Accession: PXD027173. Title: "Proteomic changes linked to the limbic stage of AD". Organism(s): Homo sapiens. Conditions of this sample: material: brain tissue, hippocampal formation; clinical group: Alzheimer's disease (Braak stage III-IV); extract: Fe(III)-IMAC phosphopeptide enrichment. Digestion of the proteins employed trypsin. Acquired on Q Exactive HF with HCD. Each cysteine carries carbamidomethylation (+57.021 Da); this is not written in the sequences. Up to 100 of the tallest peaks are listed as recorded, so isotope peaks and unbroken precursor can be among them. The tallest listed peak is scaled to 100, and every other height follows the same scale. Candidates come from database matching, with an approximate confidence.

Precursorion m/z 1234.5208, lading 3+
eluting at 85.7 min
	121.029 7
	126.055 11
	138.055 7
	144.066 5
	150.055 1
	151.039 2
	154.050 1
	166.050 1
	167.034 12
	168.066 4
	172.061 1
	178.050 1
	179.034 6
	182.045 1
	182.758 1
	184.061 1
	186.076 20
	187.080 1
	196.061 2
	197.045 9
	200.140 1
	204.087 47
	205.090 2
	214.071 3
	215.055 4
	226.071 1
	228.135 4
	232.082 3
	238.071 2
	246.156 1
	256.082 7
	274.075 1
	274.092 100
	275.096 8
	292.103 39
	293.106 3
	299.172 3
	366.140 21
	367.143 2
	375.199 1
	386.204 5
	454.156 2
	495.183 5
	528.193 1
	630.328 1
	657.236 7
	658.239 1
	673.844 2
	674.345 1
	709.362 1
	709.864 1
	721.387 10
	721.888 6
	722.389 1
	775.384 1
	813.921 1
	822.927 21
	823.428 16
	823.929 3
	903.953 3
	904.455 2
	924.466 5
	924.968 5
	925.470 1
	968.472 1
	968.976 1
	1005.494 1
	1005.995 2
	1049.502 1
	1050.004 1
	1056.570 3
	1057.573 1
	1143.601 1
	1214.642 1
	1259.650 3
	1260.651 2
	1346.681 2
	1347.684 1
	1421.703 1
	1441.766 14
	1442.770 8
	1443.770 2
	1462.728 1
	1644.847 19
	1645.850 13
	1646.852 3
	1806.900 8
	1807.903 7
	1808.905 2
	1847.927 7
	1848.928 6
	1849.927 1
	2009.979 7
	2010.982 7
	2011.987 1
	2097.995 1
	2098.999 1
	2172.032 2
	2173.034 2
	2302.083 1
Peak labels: nothing assigned
Best candidate: unknown